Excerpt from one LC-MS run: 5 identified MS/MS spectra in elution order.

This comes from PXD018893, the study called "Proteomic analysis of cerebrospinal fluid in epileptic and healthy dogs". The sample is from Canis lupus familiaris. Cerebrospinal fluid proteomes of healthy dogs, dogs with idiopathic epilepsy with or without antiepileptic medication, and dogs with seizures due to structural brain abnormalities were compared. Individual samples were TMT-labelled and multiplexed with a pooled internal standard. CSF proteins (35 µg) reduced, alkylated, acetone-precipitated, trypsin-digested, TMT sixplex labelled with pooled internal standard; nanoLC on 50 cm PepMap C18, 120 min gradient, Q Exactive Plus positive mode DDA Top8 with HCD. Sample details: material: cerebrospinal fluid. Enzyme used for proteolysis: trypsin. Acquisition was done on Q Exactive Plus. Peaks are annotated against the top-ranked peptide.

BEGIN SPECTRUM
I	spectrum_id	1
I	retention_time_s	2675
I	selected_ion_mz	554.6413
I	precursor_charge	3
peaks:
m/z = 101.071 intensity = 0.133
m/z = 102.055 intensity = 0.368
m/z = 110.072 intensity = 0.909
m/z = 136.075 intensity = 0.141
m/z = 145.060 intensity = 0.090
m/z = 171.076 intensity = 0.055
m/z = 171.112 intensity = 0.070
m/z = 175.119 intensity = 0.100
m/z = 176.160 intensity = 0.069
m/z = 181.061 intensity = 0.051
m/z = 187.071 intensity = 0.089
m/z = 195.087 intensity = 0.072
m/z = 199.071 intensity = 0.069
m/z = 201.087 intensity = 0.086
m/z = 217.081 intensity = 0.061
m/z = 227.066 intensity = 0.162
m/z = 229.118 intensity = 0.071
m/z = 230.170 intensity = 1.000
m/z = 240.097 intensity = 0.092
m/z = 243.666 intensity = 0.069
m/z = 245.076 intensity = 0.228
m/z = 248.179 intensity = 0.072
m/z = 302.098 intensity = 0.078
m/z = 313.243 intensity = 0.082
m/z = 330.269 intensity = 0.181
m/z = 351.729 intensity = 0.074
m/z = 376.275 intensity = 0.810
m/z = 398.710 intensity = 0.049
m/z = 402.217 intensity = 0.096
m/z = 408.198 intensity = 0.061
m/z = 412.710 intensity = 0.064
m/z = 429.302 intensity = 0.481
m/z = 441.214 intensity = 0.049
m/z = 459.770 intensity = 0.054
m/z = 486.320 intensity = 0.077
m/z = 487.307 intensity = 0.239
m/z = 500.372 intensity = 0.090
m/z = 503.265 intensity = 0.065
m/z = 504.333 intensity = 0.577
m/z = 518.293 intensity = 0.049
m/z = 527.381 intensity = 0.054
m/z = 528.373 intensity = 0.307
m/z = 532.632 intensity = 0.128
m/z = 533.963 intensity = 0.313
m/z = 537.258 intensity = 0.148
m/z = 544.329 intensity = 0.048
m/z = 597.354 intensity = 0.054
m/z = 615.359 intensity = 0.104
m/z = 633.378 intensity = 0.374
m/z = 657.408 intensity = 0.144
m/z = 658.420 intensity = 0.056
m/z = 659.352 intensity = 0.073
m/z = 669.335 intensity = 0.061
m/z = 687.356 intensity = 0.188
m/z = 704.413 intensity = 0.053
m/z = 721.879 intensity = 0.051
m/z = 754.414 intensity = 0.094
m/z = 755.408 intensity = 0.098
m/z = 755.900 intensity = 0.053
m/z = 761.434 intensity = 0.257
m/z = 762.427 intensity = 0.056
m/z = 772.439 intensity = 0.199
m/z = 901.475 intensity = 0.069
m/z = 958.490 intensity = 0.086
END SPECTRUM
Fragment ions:
  376.28 y1
  504.33 y2
  633.38 y3
  704.41 y4
  761.43 y5
  429.30 b2
  528.37 b3
  657.41 b4
  772.44 b5
  901.48 b6
  958.49 b7
  486.32 y2-18
  487.31 y2-17
  615.36 y3-18
  755.41 b5-17
  330.27 a1
  500.37 a3
  171.11 internal-AV
  187.07 internal-EG
  201.09 internal-AE
  217.08 internal-ED-28
  227.07 internal-ED-18
  229.12 internal-VE
  245.08 internal-ED
  302.10 internal-DEG
  101.07 immonium Q
  102.06 immonium E
  230.17 cleaved tag
Leading candidate: K[TMT6plex]AVEDEGAEQK[TMT6plex]
P(correct): 95%
Intensity explained: 63% | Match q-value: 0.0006

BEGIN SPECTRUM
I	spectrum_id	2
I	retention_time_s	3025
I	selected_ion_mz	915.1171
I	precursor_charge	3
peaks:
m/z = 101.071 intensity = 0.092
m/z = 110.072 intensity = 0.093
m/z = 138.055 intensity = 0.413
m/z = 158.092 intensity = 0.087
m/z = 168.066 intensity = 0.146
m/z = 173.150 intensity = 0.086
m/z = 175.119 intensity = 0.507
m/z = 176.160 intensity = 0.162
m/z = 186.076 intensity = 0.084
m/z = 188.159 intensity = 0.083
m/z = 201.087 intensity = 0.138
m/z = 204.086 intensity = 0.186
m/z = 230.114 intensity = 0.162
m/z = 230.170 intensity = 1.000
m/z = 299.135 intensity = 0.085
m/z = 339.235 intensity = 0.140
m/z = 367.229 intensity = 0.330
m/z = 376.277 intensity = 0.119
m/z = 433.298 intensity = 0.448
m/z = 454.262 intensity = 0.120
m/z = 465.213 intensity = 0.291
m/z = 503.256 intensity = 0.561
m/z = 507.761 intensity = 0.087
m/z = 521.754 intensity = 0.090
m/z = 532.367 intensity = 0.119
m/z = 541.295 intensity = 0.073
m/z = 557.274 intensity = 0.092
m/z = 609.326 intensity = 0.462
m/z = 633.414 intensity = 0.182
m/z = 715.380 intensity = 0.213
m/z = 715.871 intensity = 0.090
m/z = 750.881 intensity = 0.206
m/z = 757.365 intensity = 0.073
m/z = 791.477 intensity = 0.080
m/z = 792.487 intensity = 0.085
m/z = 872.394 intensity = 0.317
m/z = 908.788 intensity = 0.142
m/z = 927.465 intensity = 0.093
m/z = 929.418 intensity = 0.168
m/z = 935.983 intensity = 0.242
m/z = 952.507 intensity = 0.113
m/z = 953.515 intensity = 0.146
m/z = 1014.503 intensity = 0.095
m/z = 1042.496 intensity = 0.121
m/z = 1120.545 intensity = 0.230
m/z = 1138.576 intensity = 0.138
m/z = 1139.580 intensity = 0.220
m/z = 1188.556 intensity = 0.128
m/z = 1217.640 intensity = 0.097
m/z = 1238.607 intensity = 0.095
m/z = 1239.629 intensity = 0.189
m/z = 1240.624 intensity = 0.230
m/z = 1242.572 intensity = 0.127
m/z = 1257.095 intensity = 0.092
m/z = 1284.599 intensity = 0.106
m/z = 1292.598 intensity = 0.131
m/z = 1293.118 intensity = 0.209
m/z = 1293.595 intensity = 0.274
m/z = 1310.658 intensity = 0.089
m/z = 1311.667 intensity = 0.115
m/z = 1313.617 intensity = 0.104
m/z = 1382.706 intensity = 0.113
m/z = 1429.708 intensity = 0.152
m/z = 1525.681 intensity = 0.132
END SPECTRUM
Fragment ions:
  175.12 y1
  503.26 y4
  1217.64 y8
  609.33 y8(2+)
  1429.71 y10
  750.88 y11(2+)
  935.98 y15(2+)
  1188.56 y20(2+)
  367.23 b1
  454.26 b2
  541.30 b3
  757.37 b5
  872.39 b6
  929.42 b7
  465.21 b7(2+)
  1042.50 b8
  521.75 b8(2+)
  557.27 b9(2+)
  1242.57 b10
  1313.62 b11
  1525.68 b13
  1120.55 b17(2+)
  1284.60 b20(2+)
  158.09 y1-17
  927.47 y15-17(2+)
  339.24 a1
  1014.50 a8
  908.79 parent-18(3+)
  201.09 internal-AE
  101.07 immonium Q
  110.07 immonium H
  230.17 cleaved tag
Leading candidate: [TMT6plex]-HSSSEDGLAEAPDK[TMT6plex]QNDQAER as its M+1 isotope
P(correct): 99%
Intensity explained: 57% | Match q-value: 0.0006

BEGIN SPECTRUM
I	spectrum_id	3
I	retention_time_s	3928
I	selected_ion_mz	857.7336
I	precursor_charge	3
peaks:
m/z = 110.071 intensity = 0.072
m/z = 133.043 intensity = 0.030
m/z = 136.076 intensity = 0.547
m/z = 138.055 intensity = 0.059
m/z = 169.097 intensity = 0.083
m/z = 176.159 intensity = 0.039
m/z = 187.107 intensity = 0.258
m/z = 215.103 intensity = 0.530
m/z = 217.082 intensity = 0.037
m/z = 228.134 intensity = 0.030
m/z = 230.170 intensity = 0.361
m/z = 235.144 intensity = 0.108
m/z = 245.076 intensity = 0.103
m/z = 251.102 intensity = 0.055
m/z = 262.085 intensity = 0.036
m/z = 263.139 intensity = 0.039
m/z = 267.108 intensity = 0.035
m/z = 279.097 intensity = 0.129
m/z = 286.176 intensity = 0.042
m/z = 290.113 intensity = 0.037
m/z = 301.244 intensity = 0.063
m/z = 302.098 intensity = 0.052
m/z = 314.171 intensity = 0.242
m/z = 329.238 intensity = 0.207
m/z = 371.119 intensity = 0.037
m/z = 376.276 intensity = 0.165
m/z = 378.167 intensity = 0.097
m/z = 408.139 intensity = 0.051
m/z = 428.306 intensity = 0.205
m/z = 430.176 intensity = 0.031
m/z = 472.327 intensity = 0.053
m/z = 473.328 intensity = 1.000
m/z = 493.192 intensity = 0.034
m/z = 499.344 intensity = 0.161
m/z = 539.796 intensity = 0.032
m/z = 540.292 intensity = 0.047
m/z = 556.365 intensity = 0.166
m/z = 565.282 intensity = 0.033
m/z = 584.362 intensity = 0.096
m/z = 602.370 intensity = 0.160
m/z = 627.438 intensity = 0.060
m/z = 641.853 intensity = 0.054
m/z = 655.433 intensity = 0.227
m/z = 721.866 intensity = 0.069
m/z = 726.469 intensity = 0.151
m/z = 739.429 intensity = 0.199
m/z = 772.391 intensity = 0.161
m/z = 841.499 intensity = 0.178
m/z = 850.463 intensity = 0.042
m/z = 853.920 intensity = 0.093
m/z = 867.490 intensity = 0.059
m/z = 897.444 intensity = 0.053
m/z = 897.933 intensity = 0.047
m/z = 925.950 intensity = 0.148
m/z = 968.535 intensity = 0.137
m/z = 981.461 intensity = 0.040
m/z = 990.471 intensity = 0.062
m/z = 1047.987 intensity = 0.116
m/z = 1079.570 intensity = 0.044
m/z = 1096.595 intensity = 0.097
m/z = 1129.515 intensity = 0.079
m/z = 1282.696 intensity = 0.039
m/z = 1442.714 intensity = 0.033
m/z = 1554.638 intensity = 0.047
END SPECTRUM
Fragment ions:
  376.28 y1
  473.33 y2
  602.37 y3
  739.43 y4
  867.49 y5
  968.54 y6
  1096.60 y7
  1282.70 y9
  641.85 y9(2+)
  1442.71 y10
  721.87 y10(2+)
  772.39 y11(2+)
  853.92 y12(2+)
  897.44 y13(2+)
  925.95 y14(2+)
  990.47 y15(2+)
  1047.99 y16(2+)
  1129.52 y17(2+)
  215.10 b2
  314.17 b3
  584.36 y3-18
  850.46 y5-17
  1079.57 y7-17
  539.80 y7-18(2+)
  540.29 y7-17(2+)
  981.46 y15-18(2+)
  187.11 a2
  286.18 a3
  217.08 internal-DE-28
  228.13 internal-VQ
  235.14 internal-VY-28
  245.08 internal-DE
  251.10 internal-SY
  262.09 internal-TC[Carbamidomethyl]
  263.14 internal-VY
  267.11 internal-HE
  279.10 internal-YD
  302.10 internal-DEG
  378.17 internal-DVY
  408.14 internal-YDE
  493.19 internal-DVYD
  110.07 immonium H
  133.04 immonium C(cam)
  136.08 immonium Y
  230.17 cleaved tag
Leading candidate: VDVYDEGSYTC[Carbamidomethyl]SVQTQHEPK[TMT6plex]
P(correct): 99%
Intensity explained: 76% | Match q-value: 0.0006

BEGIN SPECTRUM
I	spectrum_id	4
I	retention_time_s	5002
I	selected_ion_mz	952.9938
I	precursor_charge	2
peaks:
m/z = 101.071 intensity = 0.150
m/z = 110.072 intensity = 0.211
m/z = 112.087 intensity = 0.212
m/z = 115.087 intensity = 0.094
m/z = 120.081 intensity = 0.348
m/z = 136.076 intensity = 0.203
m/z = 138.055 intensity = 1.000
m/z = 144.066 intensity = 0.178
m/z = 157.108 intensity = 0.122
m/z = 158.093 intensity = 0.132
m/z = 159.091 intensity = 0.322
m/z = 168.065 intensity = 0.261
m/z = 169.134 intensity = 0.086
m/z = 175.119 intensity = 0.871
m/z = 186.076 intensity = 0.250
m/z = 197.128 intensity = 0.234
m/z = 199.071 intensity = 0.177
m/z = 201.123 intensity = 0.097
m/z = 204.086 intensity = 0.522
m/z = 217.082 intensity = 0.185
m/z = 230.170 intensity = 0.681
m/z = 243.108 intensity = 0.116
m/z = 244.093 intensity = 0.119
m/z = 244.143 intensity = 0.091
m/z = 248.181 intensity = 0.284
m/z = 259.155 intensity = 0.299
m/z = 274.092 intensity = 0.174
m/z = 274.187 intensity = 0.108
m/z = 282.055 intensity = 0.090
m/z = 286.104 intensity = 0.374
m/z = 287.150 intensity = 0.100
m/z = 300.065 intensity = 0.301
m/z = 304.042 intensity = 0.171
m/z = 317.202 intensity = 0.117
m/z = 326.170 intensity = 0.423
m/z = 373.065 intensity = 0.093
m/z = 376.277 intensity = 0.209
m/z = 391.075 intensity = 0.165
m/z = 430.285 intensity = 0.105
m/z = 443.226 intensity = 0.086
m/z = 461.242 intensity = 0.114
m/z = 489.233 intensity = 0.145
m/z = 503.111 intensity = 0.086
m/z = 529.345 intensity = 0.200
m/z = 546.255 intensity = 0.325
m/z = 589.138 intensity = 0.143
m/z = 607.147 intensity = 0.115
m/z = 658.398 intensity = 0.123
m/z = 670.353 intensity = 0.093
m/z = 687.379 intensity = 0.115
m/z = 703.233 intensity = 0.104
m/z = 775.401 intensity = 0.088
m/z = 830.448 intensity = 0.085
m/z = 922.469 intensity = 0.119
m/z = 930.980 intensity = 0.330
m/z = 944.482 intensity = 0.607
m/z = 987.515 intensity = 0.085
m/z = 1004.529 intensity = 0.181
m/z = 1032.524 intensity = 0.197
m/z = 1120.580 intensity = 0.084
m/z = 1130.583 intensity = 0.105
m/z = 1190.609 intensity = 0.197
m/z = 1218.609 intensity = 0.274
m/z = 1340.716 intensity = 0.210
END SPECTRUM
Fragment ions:
  175.12 y1
  274.19 y2
  687.38 y6
  1130.58 y10
  1340.72 y12
  775.40 b6
  1032.52 b9
  1218.61 b10
  157.11 y1-18
  158.09 y1-17
  670.35 y6-17
  287.15 b2-17
  1004.53 a9
  1190.61 a10
  944.48 parent-17(2+)
  112.09 immonium R-17
  120.08 immonium F
  159.09 immonium W
Leading candidate: RFTC[Carbamidomethyl]PLTGVWPTNTVR
P(correct): 90%
Intensity explained: 31% | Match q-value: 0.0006

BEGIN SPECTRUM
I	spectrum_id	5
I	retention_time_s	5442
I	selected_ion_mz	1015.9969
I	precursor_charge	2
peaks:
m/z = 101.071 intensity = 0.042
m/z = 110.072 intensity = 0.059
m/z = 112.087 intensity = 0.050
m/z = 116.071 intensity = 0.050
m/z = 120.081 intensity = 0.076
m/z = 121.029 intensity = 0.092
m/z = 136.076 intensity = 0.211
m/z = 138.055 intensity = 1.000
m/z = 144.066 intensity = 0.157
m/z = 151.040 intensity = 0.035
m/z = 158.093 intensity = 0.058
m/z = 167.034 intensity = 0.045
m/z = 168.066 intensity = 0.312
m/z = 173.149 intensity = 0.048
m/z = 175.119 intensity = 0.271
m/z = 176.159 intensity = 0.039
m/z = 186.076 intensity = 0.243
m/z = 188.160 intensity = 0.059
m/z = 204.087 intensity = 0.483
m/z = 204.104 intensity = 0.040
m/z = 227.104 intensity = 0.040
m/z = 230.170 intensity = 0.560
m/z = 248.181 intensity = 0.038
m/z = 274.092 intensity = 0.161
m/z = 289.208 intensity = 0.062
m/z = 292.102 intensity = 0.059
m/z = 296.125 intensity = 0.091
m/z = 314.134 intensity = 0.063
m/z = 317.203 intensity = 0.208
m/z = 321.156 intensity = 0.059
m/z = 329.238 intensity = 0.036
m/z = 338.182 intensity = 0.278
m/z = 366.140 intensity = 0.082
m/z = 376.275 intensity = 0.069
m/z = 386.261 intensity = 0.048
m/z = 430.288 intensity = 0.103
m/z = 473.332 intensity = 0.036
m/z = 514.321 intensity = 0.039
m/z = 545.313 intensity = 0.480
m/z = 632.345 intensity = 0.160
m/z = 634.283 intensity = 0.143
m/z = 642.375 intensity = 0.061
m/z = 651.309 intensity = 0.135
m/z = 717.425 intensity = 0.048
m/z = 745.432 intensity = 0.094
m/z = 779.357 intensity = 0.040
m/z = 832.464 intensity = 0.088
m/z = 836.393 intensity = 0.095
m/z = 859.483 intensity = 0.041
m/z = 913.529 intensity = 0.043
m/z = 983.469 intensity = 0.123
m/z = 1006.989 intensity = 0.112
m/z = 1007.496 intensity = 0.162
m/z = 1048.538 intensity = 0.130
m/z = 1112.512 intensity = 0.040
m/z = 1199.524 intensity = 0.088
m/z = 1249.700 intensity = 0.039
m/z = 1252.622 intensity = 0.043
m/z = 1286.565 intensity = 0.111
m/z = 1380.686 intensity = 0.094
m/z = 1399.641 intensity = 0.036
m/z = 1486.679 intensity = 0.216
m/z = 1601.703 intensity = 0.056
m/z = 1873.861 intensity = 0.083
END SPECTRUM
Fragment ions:
  175.12 y1
  338.18 y2
  651.31 y5
  779.36 y6
  836.39 y7
  983.47 y8
  1112.51 y9
  1199.52 y10
  1286.57 y11
  1399.64 y12
  1486.68 y13
  1601.70 y14
  317.20 b1
  430.29 b2
  545.31 b3
  632.35 b4
  745.43 b5
  832.46 b6
  1048.54 b8
  1252.62 b10
  1380.69 b11
  158.09 y1-17
  321.16 y2-17
  634.28 y5-17
  289.21 a1
  1006.99 parent-18(2+)
  1007.50 parent-17(2+)
  296.13 internal-PSE-18
  314.13 internal-PSE
  101.07 immonium Q
  112.09 immonium R-17
  120.08 immonium F
  136.08 immonium Y
  230.17 cleaved tag
Leading candidate: [TMT6plex]-SLDSLSSEFGQPSEYR
P(correct): 99%
Intensity explained: 56% | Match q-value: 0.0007 | Specificity: one end was not made by the enzyme